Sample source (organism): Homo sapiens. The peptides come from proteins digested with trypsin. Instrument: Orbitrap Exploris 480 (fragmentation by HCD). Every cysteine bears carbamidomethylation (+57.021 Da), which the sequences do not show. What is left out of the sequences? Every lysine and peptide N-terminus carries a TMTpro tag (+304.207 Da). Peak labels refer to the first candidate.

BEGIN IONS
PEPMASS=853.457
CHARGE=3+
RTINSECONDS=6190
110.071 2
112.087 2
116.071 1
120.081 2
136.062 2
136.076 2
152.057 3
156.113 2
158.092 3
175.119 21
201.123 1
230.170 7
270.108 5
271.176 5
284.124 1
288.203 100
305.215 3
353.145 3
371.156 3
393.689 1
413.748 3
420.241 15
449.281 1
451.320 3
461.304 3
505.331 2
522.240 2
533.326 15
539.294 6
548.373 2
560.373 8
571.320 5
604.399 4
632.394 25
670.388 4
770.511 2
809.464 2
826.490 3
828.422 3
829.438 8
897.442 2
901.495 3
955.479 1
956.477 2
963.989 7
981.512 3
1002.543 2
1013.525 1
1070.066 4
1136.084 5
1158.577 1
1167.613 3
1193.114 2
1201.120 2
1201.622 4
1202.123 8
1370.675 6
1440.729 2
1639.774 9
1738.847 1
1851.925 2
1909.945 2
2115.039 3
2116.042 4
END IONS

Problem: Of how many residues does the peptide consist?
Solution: Peptide length = 21 residues.

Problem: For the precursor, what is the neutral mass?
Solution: 2557.349 Da, obtained as 3 × (m/z − 1.00728).

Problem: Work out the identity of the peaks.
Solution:
175.119,y1
288.203,y2
571.320,y5
670.388,y6
826.490,y7
413.748,y7^2
829.438,y15^2
963.989,y18^2
1013.525,y19^2
1070.066,y20^2
420.241,b1
533.326,b2
632.394,b3
901.495,b6
1002.543,b7
1136.084,b19^2
158.092,y1-NH3
271.176,y2-NH3
809.464,y7-NH3
981.512,y9-NH3
1167.613,y11-NH3
1440.729,y13-NH3
1909.945,y18-NH3
955.479,y18-NH3^2
505.331,a2
604.399,a3
201.123,int(TV)
270.108,int(PGD)
284.124,int(PAD)
371.156,int(PGDT)
112.087,imm(R-NH3)
305.215,intact tag

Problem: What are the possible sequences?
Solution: DLVPGDTVCLSVGDRVPADLR
Est. probability: 0.99